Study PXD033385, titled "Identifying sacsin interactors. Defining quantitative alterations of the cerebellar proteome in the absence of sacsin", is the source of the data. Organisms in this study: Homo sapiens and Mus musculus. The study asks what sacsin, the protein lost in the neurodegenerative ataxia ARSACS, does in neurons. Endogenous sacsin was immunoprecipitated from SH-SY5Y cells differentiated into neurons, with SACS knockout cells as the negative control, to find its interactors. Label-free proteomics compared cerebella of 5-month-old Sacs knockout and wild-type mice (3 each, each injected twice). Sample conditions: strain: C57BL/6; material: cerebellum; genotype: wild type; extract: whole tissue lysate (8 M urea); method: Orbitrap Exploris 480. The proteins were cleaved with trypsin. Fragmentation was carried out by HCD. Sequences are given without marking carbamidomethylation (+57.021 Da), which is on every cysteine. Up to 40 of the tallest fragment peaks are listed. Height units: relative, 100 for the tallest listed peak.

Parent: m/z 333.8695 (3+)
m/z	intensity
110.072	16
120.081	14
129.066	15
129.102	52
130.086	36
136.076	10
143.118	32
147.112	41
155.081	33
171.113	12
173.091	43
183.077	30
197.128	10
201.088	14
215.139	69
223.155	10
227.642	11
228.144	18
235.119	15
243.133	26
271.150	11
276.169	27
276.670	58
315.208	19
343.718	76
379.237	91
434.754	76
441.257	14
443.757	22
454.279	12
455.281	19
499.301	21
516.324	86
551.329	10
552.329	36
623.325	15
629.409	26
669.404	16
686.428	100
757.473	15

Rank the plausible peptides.
LEAGLNRVK
Estimated confidence: 99%

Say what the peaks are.
129.07: internal-AG
129.10: y1-18
130.09: y1-17
143.12: internal-GL-28
147.11: y1
171.11: internal-GL
173.09: internal-EA-28
183.08: internal-EA-18
201.09: internal-EA
215.14: a2
243.13: b2
271.15: internal-NR
315.21: y5^2+
343.72: y6^2+
379.24: y7^2+
434.75: y8-18^2+
441.26: internal-GLNR
443.76: y8^2+
499.30: y4-17
516.32: y4
629.41: y5
669.40: y6-17
686.43: y6
757.47: y7

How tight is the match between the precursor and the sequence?
By calculation the m/z is 333.8697, which means an error of -0.6 ppm.

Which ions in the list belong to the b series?
b2.

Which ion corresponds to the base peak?
The ion y6 accounts for m/z 686.428: the last 6 residues (GLNRVK), charge 1+.